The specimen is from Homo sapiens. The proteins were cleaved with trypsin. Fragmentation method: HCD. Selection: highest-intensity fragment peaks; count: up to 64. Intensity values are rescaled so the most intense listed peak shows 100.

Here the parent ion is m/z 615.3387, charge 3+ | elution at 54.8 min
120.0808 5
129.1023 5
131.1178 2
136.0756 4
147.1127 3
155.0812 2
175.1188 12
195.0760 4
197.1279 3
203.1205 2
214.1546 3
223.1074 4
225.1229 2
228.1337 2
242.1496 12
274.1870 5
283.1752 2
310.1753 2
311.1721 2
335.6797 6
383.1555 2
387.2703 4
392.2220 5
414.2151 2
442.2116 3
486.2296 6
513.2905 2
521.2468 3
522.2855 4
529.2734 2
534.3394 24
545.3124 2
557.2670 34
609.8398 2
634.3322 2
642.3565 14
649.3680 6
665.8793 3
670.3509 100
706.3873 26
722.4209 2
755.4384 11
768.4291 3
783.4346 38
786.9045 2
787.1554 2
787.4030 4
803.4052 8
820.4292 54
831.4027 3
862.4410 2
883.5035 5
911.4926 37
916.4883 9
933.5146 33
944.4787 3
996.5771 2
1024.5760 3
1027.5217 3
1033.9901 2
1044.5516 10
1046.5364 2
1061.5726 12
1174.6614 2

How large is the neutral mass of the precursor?
Multiplying (m/z − 1.00728) by 3 gives a neutral mass of 1842.994 Da.

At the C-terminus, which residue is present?
Arginine (R).

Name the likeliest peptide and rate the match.
REAEALLQLNGDFLVR
Confidence: very high, 99%
Runners-up: none close

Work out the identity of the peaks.
y1 (175.1188); y2 (274.1870); y3 (387.2703); y4 (534.3394); y5 (649.3680); y6 (706.3873); y7 (820.4292); y8 (933.5146); y9 (1061.5726); y10 (1174.6614); b4 (486.2296); b5 (557.2670); b6 (670.3509); b6 2+ (335.6797); b7 (783.4346); b7 2+ (392.2220); b8 (911.4926); b9 (1024.5760); y7-NH3 (803.4052); y8-NH3 (916.4883); y9-NH3 (1044.5516); y9-H2O 2+ (522.2855); a5 (529.2734); a6 (642.3565); a7 (755.4384); a8 (883.5035); a9 (996.5771); internal LQ-CO (214.1546); internal LN (228.1337); internal LQ (242.1496); F immonium (120.0808)

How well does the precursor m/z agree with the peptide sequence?
Calculated m/z 615.3390 implies an error of -0.5 ppm.

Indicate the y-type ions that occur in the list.
y1, y2, y3, y4, y5, y6, y7, y8, y9 and y10.

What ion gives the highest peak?
m/z 670.3509, ion b6, the first 6 residues (REAEAL), charge 1+.